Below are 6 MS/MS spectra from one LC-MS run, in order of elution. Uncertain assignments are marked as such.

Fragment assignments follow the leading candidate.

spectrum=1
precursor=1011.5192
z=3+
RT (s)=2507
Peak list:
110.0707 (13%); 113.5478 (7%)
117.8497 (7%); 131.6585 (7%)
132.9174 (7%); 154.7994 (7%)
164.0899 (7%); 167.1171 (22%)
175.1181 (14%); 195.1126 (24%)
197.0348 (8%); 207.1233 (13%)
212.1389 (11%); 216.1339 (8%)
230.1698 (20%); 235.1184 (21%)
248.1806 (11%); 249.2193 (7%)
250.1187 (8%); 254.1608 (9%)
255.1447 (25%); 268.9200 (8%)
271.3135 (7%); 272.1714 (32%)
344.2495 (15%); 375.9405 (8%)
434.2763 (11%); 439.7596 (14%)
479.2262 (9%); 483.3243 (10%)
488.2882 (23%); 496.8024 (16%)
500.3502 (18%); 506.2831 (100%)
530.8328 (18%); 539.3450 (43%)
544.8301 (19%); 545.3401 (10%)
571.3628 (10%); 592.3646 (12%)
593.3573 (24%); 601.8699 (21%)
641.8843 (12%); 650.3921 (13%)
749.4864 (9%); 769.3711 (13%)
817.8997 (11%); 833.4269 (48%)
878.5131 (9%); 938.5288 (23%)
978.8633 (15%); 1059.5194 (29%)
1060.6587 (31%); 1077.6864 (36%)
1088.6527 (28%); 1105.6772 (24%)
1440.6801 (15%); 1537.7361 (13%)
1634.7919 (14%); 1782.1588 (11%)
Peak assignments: 175.1181 y1+ +R; 272.1714 y2+ +P; 506.2831 y4+ +PH; 833.4269 y7+ +PTE; 1059.5194 y9+ +PE; 496.8024 b7++; 1105.6772 b8+ +L; 601.8699 b9++ +P; 650.3921 b10++ +P; 254.1608 y2-H2O+; 255.1447 y2-NH3+; 1440.6801 y13-H3PO4+; 1537.7361 y14-H3PO4+; 769.3711 y14-H3PO4++; 1634.7919 y15-H3PO4+; 817.8997 y15-H3PO4++; 878.5131 b6-NH3+; 439.7596 b6-NH3++; 488.2882 b7-NH3++; 1088.6527 b8-NH3+; 544.8301 b8-NH3++; 593.3573 b9-NH3++; 641.8843 b10-NH3++; 1077.6864 a8+; 167.1171 internal PP-CO; 195.1126 internal PP; 207.1233 internal PH-CO; 235.1184 internal PH; 110.0707 immonium H; 230.1698 whole tag
First choice: [TMT6plex]-RRPGAQPLPPPPPSQS[Phospho]PEPTEPHPR picked at isotope +1, more likely than not; else [TMT6plex]-RRPGAQPLPPPPPS[Phospho]QSPEPTEPHPR picked at isotope +1, less likely
The doubt is over which residue is modified.
Source protein: Methyl-CpG-binding domain protein 1 (MBD1, Q9UIS9)
Species: Homo sapiens

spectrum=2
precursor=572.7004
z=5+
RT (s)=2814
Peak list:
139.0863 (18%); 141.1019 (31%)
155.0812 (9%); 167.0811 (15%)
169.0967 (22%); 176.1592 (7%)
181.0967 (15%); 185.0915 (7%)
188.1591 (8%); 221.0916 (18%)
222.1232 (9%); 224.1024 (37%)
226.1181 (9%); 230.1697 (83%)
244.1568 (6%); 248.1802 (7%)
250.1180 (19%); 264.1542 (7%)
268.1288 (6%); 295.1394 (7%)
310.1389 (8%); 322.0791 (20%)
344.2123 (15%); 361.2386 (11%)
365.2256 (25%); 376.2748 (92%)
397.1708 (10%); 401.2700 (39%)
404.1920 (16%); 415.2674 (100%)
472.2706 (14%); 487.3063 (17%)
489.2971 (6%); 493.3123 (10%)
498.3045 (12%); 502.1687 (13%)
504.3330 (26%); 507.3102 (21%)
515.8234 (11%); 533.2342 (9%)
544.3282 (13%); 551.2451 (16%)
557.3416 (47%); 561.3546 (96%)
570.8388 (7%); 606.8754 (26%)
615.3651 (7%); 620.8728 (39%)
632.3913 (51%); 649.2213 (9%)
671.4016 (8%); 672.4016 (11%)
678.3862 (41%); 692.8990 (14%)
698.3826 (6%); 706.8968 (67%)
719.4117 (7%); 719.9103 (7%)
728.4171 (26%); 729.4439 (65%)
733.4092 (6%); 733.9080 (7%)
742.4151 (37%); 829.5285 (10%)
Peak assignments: 376.2748 y1+ +K[TMT6plex]; 504.3330 y2+ +Q; 561.3546 y3+ +G; 632.3913 y4+ +A; 729.4439 y5+ +P; 365.2256 y5++; 344.2123 b1+ +[TMT6plex]-N; 472.2706 b2+ +Q; 829.5285 b3+ +K[TMT6plex]; 415.2674 b3++; 507.3102 b5++ +PS; 620.8728 b7++ +QV; 487.3063 y2-NH3+; 244.1568 y2-NH3++; 544.3282 y3-NH3+; 615.3651 y4-NH3+; 498.3045 b5-H2O++; 733.4092 b10-NH3++; 141.1019 internal AP-CO; 155.0812 internal PG; 167.0811 internal PS-H2O; 169.0967 internal AP; 185.0915 internal PS; 226.1181 internal GAP; 322.0791 internal PGS[Phospho]; 649.2213 internal PGS[Phospho]PTE; 230.1697 whole tag; 733.9080 b10-NH3++ 13C
First choice: [TMT6plex]-NQK[TMT6plex]PSQVNGAPGS[Phospho]PTEPAGQK[TMT6plex], more likely than not; else [TMT6plex]-NQK[TMT6plex]PSQVNGAPGSPT[Phospho]EPAGQK[TMT6plex], less likely
The doubt is over which residue is modified.
Source protein: Myb-binding protein 1A (MYBBP1A, Q9BQG0)
Species: Homo sapiens

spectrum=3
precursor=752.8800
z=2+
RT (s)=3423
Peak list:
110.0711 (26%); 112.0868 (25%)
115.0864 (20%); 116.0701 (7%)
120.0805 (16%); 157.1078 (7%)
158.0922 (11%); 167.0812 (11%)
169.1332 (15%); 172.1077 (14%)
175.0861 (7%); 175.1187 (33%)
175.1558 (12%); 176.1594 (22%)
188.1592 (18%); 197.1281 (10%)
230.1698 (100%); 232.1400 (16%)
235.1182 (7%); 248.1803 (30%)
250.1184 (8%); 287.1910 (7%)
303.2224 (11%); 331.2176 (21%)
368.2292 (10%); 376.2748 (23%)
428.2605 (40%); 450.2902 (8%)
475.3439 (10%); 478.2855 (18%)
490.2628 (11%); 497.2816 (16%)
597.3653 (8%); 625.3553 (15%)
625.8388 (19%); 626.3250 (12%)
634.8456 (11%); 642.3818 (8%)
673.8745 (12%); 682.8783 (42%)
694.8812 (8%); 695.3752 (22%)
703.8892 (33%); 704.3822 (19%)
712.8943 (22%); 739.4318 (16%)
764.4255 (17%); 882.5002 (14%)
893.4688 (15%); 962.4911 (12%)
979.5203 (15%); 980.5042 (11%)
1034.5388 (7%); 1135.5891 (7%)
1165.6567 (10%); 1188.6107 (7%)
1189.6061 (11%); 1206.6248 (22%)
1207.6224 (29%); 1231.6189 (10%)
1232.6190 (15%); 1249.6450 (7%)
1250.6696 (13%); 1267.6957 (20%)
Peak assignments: 175.1187 y1+ +R; 232.1400 y2+ +G; 428.2605 y4+ +PV; 331.2176 b1+ +[TMT6plex]-T; 478.2855 b2+ +F; 625.3553 b3+ +F; 157.1078 y1-H2O+; 158.0922 y1-NH3+; 497.2816 y5-H3PO4+; 626.3250 y6-H3PO4+; 764.4255 b4-NH3+; 893.4688 b5-NH3+; 979.5203 b6-H3PO4+; 490.2628 b6-H3PO4++; 303.2224 a1+; 450.2902 a2+; 703.8892 precursor-H3PO4++; 112.0868 immonium R-NH3; 120.0805 immonium F; 230.1698 whole tag
First choice: [TMT6plex]-TFFRES[Phospho]PVGR, almost certain
Cleavages seen: 6 of 9
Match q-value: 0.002
Source protein: Periphilin-1 (PPHLN1, Q8NEY8)
Species: Homo sapiens
Specificity: one end was not made by the enzyme
Residues whose order the peaks leave open: R4-S6, P7-V8

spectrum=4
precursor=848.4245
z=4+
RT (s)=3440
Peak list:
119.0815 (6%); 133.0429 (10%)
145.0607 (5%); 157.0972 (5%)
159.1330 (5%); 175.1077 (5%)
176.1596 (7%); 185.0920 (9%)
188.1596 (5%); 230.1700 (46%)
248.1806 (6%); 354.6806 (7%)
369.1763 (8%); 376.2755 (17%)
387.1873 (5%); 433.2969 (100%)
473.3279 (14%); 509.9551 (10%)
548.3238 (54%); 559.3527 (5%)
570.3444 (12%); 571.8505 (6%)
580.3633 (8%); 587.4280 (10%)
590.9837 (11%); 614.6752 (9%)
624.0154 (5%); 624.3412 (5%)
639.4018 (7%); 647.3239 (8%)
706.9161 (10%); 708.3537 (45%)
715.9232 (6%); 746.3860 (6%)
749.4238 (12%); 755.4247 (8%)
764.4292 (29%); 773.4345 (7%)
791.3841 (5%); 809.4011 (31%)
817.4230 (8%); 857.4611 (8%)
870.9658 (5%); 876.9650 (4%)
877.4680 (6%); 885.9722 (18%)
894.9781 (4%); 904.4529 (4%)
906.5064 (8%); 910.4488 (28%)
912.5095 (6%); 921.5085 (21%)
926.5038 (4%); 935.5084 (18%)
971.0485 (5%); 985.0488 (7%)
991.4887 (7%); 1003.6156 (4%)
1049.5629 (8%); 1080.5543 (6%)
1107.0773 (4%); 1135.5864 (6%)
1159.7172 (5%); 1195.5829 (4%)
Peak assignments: 376.2755 y1+ +K[TMT6plex]; 433.2969 y2+ +G; 548.3238 y3+ +N[Deamidated]; 708.3537 y4+ +C[Carbamidomethyl]; 354.6806 y4++; 809.4011 y5+ +T; 587.4280 b1+ +[TMT6plex]-K[TMT6plex]; 1003.6156 b5+; 1159.7172 b6+ +R; 580.3633 b6++; 715.9232 b9++ +PSS; 773.4345 b10++ +D; 894.9781 b13++ +GEG; 791.3841 y5-H2O+; 571.8505 b6-NH3++; 706.9161 b9-H2O++; 764.4292 b10-H2O++; 857.4611 b12-H2O++; 885.9722 b13-H2O++; 935.5084 b14-H2O++; 985.0488 b15-H2O++; 1049.5629 b16-H2O++; 1107.0773 b17-NH3++; 1135.5864 b18-NH3++; 157.0972 internal GV; 185.0920 internal PS; 133.0429 immonium C(cam); 230.1700 whole tag
First choice: [TMT6plex]-K[TMT6plex]LSSERPSSDGEGVVENGIT[Phospho]TC[Carbamidomethyl]N[Deamidated]GK[TMT6plex] picked at isotope +1, more likely than not

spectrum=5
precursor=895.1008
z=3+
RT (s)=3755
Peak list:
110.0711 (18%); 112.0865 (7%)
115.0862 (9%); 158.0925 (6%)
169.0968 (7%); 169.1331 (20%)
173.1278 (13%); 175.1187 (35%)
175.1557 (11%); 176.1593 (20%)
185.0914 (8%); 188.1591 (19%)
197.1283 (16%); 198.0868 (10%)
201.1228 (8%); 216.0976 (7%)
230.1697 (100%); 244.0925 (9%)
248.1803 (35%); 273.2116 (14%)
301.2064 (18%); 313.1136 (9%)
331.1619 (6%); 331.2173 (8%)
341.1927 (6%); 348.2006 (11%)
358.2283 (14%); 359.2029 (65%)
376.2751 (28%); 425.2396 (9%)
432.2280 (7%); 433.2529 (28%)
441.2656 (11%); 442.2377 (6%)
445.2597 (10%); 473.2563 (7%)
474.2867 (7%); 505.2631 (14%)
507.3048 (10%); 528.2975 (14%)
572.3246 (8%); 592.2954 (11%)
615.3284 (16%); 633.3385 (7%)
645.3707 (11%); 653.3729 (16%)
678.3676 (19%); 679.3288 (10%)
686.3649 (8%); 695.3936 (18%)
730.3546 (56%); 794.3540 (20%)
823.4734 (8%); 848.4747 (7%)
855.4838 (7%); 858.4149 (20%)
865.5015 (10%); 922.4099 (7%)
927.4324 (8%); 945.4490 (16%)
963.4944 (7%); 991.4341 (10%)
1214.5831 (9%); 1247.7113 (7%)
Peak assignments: 175.1187 y1+ +R; 359.2029 y3+ +PS; 301.2064 b1+ +[TMT6plex]-A; 358.2283 b2+ +G; 505.2631 b3+ +M[Oxidation]; 592.2954 b4+ +S; 679.3288 b5+ +S; 158.0925 y1-NH3+; 341.1927 y3-H2O+; 442.2377 y4-H3PO4+; 695.3936 y6-H3PO4+; 348.2006 y6-H3PO4++; 865.5015 y8-H3PO4+; 433.2529 y8-H3PO4++; 645.3707 y12-H3PO4++; 441.2656 b3-CH4SO+; 528.2975 b4-CH4SO+; 615.3284 b5-CH4SO+; 991.4341 b8-NH3+; 273.2116 a1+; 425.2396 internal PVLD; 112.0865 immonium R-NH3; 230.1697 whole tag
First choice: [TMT6plex]-AGM[Oxidation]SSNQSISSPVLDAVPRT[Phospho]PSR picked at isotope +1, more likely than not

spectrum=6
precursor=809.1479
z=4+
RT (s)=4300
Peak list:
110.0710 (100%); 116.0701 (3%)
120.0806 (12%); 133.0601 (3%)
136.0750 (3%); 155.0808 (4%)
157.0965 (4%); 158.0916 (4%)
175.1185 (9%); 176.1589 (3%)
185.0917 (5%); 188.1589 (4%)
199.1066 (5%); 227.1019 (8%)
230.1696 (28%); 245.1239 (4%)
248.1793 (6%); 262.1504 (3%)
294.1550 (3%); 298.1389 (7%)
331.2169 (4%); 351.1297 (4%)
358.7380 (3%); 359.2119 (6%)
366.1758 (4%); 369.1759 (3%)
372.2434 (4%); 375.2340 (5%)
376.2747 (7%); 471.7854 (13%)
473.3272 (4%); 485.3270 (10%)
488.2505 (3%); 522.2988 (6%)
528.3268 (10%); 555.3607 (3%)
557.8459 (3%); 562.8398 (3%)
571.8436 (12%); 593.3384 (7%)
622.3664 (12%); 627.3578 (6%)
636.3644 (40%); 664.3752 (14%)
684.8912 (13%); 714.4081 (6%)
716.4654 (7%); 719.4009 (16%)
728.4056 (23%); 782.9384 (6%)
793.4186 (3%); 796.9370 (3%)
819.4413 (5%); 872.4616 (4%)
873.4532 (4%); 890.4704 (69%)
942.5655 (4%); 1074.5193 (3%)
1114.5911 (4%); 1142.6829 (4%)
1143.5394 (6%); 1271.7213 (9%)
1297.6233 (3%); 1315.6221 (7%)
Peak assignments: 175.1185 y1+ +R; 262.1504 y2+ +S; 375.2340 y3+ +L; 522.2988 y4+ +F; 593.3384 y5+ +A; 664.3752 y6+ +A; 793.4186 y7+ +E; 890.4704 y8+ +P; 359.2119 b1+ +[TMT6plex]-E; 716.4654 b2+ +K[TMT6plex]; 358.7380 b2++; 942.5655 b4+ +PE; 471.7854 b4++; 528.3268 b5++ +L; 1142.6829 b6+ +S; 571.8436 b6++; 1271.7213 b7+ +E; 636.3644 b7++; 684.8912 b8++ +P; 728.4056 b9++ +S; 796.9370 b10++ +H; 158.0916 y1-NH3+; 245.1239 y2-NH3+; 872.4616 y8-H2O+; 1074.5193 y10-H2O+; 1315.6221 y13-H3PO4+; 562.8398 b6-H2O++; 627.3578 b7-H2O++; 719.4009 b9-H2O++; 331.2169 a1+; 155.0808 internal GP; 157.0965 internal PS-CO; 185.0917 internal PS; 199.1066 internal PE-CO; 227.1019 internal PE; 298.1389 internal PEA; 366.1758 internal HLN[Deamidated]; 369.1759 internal PEAA; 110.0710 immonium H; 120.0806 immonium F; 230.1696 whole tag
First choice: [TMT6plex]-EK[TMT6plex]PELSEPSHLN[Deamidated]GPS[Phospho]SDPEAAFLSR, more likely than not; else [TMT6plex]-EK[TMT6plex]PELSEPSHLNGPSS[Phospho]DPEAAFLSR picked at isotope +1, less likely; else [TMT6plex]-EK[TMT6plex]PELSEPSHLNGPS[Phospho]SDPEAAFLSR picked at isotope +1, less likely
Source protein: Serine/threonine-protein kinase WNK1 (WNK1, Q9H4A3)
Species: Homo sapiens

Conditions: In terms of species, the sample is from Homo sapiens. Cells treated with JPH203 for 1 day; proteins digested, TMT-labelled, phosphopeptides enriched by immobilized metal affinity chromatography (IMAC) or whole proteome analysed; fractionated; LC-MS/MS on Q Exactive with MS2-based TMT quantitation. Recorded for this sample: strain: KKU-100; material: biliary tract cancer cells; extract: IMAC phosphopeptide enrichment. Protease: trypsin. Mass spectrometer: Q Exactive.